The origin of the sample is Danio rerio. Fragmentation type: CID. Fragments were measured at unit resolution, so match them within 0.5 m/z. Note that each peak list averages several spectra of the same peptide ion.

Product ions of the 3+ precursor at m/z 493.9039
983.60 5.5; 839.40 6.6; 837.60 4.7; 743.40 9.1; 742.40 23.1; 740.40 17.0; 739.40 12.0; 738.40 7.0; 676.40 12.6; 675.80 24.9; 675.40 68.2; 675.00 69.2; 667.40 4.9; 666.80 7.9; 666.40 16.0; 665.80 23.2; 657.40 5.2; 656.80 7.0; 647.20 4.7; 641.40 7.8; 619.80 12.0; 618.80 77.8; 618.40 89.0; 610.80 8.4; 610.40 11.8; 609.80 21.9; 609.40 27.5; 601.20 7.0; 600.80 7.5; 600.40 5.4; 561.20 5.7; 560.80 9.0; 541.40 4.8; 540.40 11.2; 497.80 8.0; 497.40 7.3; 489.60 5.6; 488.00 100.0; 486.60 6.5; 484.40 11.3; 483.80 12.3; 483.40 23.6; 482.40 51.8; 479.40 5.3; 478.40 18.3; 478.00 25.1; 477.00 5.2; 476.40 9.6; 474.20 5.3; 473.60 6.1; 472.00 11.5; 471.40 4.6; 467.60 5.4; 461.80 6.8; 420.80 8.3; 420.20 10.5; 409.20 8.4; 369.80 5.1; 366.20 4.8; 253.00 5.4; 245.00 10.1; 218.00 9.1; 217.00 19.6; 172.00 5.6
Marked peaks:
369.80  b6++
409.20  y3+
420.20  b7++
488.00  p-H2O+++
497.40  b4+
540.40  y4+
541.40  y4+ M+1
560.80  y9++
618.40  y10++
641.40  y5+
675.00  y11++
738.40  b6+
742.40  y6+
743.40  y6+ M+1
839.40  b7+
983.60  y8+
Ranking:
1. MIDHLQTTMFDK [99%]
Modifications: none
Chemical formula: C64H102N16O20S2
Share of listed intensity explained: 36%
Stretches of unproven order: L5-Q6, F10-K12